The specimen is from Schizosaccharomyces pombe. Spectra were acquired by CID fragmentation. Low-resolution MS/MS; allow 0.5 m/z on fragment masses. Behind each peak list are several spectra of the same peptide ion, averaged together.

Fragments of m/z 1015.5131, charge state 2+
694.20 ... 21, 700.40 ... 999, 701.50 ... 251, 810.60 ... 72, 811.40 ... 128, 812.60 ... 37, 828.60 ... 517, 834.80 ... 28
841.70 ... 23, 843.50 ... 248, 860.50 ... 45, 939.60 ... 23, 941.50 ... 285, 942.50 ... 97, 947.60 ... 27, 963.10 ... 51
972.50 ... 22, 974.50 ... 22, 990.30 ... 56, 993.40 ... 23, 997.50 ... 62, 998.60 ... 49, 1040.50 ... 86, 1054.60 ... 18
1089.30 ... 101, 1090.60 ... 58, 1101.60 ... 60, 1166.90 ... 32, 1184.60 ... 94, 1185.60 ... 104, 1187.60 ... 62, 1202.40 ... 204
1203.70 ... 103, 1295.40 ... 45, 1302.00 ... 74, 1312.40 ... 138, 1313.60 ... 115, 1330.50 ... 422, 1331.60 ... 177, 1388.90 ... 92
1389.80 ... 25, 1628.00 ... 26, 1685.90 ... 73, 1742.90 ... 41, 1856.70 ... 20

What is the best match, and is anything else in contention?
TQDPEASNFVIQPSLDIR (99%)

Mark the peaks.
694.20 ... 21 ?, 700.40 ... 999 y6, 701.50 ... 251 y6 isotope, 810.60 ... 72 y7-H2O, 811.40 ... 128 y7-NH3, 812.60 ... 37 y7-NH3 isotope, 828.60 ... 517 y7, 834.80 ... 28 ?
841.70 ... 23 ?, 843.50 ... 248 b8 or y15++, 860.50 ... 45 ?, 939.60 ... 23 ?, 941.50 ... 285 y8, 942.50 ... 97 y8 isotope, 947.60 ... 27 ?, 963.10 ... 51 ?
972.50 ... 22 b9-H2O, 974.50 ... 22 ?, 990.30 ... 56 b9, 993.40 ... 23 ?, 997.50 ... 62 ?, 998.60 ... 49 ?, 1040.50 ... 86 y9, 1054.60 ... 18 ?
1089.30 ... 101 b10, 1090.60 ... 58 ?, 1101.60 ... 60 ?, 1166.90 ... 32 ?, 1184.60 ... 94 b11-H2O, 1185.60 ... 104 b11-NH3, 1187.60 ... 62 y10, 1202.40 ... 204 b11
1203.70 ... 103 ?, 1295.40 ... 45 ?, 1302.00 ... 74 ?, 1312.40 ... 138 b12-H2O, 1313.60 ... 115 ?, 1330.50 ... 422 b12, 1331.60 ... 177 b12 isotope, 1388.90 ... 92 y12
1389.80 ... 25 y12 isotope, 1628.00 ... 26 b15, 1685.90 ... 73 y15, 1742.90 ... 41 b16, 1856.70 ... 20 ?

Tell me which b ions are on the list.
b9, b10, b11, b12, b15 and b16.

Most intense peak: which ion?
Peak at m/z 700.40, assigned y6: the last 6 residues (PSLDIR), charge 1+.

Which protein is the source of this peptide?
Septation initiation network scaffold protein cdc11 (cdc11, O74473), residues 831 to 848.

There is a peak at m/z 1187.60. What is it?
The ion observed at m/z 1187.60 is y10. It represents the last 10 residues (FVIQPSLDIR), charge 1+.